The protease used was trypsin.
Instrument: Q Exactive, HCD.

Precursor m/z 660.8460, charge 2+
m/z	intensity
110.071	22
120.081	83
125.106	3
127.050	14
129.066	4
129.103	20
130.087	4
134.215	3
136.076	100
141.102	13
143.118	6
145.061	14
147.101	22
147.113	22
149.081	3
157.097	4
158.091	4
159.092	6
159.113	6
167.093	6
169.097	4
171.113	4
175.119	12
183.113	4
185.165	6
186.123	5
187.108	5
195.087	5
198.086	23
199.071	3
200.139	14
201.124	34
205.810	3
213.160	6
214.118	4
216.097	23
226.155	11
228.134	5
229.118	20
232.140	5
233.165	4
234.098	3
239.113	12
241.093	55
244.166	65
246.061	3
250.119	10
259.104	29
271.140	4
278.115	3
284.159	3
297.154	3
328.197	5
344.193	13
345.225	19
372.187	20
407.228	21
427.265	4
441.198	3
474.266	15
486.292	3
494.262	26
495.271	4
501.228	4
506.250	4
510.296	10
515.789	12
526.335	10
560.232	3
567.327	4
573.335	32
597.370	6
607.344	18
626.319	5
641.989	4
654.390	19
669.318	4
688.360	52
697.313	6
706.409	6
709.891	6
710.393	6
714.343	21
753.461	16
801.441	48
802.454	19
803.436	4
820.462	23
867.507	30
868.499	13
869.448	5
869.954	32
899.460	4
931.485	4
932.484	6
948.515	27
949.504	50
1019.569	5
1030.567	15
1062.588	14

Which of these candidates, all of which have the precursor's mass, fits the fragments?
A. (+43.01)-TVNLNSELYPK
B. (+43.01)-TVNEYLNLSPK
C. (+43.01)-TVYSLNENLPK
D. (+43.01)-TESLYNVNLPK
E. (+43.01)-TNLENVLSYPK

E. Matched ions (b and y): 4 for A, 3 for B, 3 for C, 3 for D and 14 for E.

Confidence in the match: 0.90
Peak assignments: 147.11 is y1 +K, 244.17 is y2 +P, 407.23 is y3 +Y, 494.26 is y4 +S, 607.34 is y5 +L, 706.41 is y6 +V, 820.46 is y7 +N, 949.50 is y8 +E, 1062.59 is y9 +L, 145.06 is b1 +(+43.01)-T, 259.10 is b2 +N, 372.19 is b3 +L, 501.23 is b4 +E, 714.34 is b6 +NV, 129.10 is y1-H2O, 130.09 is y1-NH3, 226.16 is y2-H2O, 802.45 is y7-H2O, 803.44 is y7-NH3, 931.49 is y8-H2O, 241.09 is b2-H2O, 697.31 is b6-NH3, 344.19 is a3, 136.08 is imm. Y